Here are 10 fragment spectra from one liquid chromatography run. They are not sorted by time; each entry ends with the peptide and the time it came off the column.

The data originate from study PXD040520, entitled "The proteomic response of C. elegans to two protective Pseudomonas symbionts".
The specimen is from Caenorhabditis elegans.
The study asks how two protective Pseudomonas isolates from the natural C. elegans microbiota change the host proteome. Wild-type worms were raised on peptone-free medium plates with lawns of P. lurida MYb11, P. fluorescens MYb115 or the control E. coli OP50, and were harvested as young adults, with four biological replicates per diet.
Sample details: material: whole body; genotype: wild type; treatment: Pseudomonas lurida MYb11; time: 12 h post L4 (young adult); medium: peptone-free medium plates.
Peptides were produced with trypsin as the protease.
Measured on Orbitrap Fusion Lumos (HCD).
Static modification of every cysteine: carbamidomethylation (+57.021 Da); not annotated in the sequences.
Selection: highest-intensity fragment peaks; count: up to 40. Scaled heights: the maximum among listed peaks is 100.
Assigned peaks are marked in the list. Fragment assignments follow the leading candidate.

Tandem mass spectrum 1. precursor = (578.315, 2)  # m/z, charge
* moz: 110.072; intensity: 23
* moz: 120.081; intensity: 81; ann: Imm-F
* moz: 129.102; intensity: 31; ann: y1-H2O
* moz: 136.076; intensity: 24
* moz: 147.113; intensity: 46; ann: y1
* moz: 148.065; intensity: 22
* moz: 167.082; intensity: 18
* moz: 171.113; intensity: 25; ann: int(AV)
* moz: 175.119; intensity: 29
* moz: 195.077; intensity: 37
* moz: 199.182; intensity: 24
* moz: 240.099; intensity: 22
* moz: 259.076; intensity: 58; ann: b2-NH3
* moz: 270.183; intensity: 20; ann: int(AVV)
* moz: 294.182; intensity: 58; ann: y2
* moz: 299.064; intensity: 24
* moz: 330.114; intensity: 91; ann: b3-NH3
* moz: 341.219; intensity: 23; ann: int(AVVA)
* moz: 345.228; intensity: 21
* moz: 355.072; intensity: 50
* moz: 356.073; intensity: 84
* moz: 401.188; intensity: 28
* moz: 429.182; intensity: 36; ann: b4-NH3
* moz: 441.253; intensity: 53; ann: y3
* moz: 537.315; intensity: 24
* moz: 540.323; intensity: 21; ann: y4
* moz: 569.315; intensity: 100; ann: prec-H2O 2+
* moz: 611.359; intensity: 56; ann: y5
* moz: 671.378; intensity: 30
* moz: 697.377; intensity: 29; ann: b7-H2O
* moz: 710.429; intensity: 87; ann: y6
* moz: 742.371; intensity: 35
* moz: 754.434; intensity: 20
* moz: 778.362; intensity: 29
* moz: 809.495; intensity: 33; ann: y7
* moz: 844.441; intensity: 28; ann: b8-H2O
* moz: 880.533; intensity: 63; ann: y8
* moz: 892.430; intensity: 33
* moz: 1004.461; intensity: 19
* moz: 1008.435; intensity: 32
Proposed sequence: QM[Oxidation]AVVAVFFK
Reliability: 0.99
Runners-up: -
RT: 118.7 min

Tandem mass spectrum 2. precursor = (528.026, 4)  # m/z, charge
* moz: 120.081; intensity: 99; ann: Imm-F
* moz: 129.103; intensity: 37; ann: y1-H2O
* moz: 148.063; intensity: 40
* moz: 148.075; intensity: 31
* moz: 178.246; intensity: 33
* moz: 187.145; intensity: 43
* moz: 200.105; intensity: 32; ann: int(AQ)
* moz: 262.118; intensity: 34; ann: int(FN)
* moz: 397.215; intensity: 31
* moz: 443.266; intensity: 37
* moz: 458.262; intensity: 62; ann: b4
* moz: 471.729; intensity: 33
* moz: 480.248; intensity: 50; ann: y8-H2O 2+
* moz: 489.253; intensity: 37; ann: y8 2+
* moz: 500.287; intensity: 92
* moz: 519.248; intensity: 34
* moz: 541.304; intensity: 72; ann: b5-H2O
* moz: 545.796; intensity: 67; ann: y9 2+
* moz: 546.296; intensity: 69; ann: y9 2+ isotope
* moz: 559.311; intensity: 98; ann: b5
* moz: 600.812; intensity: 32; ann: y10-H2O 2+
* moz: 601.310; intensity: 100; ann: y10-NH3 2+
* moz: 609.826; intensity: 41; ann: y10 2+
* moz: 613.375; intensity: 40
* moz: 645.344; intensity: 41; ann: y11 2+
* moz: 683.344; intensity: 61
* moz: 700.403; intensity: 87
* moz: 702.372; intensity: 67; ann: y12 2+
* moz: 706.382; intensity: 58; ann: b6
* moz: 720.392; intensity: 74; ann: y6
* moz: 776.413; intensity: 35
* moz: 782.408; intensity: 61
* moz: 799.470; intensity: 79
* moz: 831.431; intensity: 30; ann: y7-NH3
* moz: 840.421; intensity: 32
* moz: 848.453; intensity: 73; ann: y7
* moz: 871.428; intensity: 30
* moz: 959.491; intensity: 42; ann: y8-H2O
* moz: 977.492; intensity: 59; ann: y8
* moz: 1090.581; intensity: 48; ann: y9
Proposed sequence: KSEITFNAQLEQSTEQKK
Reliability: 0.99
Runners-up: -
RT: 71.0 min

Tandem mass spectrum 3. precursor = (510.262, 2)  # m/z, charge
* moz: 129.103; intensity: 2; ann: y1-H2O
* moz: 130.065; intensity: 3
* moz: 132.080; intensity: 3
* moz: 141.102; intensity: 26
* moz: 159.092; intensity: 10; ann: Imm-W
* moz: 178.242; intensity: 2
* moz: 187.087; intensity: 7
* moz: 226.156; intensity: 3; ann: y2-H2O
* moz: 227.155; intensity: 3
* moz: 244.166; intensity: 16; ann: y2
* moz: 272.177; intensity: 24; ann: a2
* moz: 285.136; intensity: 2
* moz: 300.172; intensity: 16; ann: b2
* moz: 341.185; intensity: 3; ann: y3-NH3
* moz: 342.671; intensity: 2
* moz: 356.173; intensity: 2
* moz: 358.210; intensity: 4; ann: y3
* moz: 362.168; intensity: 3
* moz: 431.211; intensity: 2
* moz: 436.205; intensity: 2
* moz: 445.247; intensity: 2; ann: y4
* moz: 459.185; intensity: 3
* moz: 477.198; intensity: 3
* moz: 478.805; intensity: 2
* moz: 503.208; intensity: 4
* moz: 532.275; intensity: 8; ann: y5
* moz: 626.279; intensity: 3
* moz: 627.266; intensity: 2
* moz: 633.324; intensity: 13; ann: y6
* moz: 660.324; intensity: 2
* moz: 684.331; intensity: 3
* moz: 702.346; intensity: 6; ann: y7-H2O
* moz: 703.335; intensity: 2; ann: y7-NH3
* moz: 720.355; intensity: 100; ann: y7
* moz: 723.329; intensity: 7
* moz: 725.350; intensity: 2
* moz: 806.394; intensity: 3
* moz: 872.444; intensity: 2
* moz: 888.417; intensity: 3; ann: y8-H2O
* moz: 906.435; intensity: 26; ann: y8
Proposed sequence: IWSTSSNPK
Reliability: 0.99
Runners-up: -
RT: 45.6 min

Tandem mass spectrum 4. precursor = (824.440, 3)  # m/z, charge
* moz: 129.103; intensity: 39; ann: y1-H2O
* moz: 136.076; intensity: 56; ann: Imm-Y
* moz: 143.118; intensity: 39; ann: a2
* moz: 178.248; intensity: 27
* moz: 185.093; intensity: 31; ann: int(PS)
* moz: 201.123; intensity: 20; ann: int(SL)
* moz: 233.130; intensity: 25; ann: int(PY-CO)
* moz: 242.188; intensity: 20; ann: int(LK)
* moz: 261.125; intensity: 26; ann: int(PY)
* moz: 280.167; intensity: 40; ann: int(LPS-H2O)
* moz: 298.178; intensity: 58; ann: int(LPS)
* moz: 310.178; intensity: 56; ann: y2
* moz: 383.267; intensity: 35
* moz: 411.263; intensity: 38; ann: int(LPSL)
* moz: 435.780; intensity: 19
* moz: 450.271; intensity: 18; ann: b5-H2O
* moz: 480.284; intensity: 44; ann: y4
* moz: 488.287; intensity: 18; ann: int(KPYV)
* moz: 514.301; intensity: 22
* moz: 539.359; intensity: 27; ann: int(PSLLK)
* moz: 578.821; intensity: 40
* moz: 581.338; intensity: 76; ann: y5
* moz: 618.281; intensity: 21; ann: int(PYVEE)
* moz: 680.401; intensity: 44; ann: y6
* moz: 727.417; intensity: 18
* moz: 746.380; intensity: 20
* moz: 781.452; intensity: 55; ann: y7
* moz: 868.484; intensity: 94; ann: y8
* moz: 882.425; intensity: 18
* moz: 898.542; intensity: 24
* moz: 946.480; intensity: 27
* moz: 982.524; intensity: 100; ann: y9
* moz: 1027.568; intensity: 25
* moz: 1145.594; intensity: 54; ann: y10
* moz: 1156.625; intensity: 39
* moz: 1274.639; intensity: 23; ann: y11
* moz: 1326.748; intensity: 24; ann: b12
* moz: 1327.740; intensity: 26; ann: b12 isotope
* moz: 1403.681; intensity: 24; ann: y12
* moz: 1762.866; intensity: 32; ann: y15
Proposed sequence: GLPSLLKPYVEEYNSTVTGLYK
Reliability: 0.99
Runners-up: -
RT: 147.0 min

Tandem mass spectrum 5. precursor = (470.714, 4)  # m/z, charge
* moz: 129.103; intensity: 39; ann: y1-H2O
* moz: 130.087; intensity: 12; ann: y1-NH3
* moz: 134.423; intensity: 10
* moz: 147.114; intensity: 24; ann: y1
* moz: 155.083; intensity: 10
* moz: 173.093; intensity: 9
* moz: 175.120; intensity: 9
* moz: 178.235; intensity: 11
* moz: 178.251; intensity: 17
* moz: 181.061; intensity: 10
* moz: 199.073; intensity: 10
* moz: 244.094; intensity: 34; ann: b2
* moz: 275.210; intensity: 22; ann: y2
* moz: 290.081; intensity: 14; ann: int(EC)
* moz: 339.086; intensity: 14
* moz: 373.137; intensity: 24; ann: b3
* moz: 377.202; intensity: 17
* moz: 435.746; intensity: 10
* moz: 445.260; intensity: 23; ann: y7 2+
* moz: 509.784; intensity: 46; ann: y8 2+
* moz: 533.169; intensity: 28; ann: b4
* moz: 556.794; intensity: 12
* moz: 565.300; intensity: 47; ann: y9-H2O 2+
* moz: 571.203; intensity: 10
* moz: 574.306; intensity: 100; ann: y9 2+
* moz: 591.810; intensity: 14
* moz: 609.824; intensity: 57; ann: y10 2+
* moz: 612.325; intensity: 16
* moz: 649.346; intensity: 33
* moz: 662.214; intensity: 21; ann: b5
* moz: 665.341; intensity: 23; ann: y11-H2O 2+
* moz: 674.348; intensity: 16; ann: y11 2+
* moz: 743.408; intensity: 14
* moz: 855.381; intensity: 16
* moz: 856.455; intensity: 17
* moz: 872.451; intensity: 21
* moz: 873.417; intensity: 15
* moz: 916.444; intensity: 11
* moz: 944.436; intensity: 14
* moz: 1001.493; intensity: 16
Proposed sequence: NEECEAEEERLSEKK
Reliability: 0.99
Runners-up: -
RT: 38.6 min

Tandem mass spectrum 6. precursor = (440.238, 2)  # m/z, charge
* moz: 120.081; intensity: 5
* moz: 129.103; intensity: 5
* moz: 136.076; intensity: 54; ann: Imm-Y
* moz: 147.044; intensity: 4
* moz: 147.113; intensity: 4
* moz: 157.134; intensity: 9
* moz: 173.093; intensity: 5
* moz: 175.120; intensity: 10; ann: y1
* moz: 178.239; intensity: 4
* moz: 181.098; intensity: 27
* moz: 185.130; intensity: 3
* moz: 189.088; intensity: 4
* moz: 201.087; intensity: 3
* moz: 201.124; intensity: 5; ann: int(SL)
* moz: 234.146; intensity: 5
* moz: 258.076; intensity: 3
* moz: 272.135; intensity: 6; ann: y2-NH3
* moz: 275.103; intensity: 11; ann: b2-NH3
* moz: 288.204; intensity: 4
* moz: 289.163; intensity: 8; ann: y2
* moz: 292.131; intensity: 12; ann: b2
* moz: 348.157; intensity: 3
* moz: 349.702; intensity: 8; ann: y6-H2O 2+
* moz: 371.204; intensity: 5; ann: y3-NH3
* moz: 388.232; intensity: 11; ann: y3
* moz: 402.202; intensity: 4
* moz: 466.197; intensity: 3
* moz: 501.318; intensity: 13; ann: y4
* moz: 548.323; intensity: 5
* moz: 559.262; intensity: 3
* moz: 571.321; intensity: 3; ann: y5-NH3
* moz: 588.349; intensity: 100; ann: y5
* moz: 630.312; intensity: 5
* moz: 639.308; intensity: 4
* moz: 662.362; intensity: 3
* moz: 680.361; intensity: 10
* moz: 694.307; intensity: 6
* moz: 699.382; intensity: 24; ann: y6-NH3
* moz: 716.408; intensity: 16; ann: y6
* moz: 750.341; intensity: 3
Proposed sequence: YQSLVNR
Reliability: 0.99
Runners-up: -
RT: 47.8 min

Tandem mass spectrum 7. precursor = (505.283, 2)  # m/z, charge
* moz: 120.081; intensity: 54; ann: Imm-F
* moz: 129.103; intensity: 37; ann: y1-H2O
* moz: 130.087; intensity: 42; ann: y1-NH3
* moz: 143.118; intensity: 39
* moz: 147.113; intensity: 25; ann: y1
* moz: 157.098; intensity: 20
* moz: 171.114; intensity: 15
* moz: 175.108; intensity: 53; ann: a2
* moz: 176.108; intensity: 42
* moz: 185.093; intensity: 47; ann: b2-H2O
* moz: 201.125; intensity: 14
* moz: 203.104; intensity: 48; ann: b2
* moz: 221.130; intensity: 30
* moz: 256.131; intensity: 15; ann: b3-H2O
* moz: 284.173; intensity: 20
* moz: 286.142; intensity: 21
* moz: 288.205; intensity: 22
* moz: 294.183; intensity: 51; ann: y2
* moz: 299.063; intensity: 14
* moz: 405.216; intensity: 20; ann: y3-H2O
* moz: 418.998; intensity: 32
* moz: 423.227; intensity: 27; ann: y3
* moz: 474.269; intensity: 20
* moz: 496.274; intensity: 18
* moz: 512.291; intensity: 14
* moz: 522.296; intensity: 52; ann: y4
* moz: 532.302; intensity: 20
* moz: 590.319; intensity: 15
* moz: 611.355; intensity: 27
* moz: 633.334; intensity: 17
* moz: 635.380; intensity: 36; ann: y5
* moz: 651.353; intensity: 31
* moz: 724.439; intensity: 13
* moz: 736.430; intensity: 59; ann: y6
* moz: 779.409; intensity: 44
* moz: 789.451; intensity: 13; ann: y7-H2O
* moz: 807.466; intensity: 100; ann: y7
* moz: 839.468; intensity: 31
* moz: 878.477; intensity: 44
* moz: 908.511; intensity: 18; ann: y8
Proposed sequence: TTATIVEFK
Reliability: 0.99
Runners-up: -
RT: 83.6 min

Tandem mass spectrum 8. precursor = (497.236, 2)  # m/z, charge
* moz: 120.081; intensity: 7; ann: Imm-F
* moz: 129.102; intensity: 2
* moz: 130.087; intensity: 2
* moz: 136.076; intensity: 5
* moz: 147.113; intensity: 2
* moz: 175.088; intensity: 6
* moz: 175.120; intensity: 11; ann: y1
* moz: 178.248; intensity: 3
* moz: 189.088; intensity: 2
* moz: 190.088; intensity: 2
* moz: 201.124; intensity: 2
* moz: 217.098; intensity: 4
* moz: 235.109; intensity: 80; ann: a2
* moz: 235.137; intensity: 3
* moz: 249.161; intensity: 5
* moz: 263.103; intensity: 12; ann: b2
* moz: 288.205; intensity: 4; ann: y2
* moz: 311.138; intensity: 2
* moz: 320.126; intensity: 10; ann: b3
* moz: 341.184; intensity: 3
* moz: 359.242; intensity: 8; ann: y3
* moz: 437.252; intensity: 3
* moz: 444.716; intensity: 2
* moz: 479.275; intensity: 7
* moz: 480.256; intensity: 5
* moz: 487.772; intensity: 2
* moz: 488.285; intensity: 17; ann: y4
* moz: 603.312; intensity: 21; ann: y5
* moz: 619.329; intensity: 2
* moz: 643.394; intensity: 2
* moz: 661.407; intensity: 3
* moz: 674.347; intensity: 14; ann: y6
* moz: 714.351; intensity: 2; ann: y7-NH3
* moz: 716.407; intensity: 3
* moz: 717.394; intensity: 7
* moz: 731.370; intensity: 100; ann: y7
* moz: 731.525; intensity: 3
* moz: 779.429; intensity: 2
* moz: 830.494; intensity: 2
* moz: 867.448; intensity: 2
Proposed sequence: DFGADEALR
Reliability: 0.99
Runners-up: -
RT: 81.8 min

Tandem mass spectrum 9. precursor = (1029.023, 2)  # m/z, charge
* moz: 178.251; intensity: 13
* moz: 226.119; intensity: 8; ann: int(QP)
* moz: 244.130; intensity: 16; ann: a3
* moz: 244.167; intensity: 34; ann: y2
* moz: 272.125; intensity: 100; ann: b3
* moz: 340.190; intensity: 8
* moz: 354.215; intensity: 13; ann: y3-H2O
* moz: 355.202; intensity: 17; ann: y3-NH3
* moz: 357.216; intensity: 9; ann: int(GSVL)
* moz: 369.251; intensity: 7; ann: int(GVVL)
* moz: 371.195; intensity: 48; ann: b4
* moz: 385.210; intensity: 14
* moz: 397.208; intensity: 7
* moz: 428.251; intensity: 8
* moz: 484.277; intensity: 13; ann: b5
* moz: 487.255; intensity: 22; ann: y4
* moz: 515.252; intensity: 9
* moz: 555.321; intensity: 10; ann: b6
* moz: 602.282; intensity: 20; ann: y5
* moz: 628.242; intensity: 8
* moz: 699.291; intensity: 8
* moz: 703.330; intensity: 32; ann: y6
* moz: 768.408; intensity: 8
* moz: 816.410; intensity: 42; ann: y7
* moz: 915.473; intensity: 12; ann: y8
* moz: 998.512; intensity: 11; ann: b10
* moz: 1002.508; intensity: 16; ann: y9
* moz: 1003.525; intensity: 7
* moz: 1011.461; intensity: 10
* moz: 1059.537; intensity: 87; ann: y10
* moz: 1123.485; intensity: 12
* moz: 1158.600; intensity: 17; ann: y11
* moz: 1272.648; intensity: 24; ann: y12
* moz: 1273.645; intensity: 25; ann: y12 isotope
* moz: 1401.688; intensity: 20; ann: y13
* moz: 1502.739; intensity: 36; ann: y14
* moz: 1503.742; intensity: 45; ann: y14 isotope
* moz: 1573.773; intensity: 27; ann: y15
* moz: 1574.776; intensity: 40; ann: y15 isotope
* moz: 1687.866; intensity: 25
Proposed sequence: DGVVLATENVGSVLTDDQPK
Reliability: 0.99
Runners-up: -
RT: 129.6 min

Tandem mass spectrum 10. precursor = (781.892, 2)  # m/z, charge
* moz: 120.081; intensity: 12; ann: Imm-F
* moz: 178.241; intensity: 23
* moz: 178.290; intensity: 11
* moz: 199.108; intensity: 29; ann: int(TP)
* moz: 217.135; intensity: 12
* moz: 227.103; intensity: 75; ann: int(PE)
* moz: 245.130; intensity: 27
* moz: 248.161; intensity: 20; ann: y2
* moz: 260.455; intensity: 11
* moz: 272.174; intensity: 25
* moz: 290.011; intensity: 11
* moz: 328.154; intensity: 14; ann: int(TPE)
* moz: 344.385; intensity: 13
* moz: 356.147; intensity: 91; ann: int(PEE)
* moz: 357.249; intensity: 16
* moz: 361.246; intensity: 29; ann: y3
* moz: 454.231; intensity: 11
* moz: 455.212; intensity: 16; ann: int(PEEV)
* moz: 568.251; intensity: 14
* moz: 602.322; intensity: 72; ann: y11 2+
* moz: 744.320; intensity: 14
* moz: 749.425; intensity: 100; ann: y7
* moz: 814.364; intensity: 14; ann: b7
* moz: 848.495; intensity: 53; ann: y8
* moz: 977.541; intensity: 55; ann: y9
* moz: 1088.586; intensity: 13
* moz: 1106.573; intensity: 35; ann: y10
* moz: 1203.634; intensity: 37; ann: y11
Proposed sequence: [Gln->pyro-Glu]-QFTPEEVSAMVLTK
Reliability: 0.99
Runners-up: -
RT: 158.8 min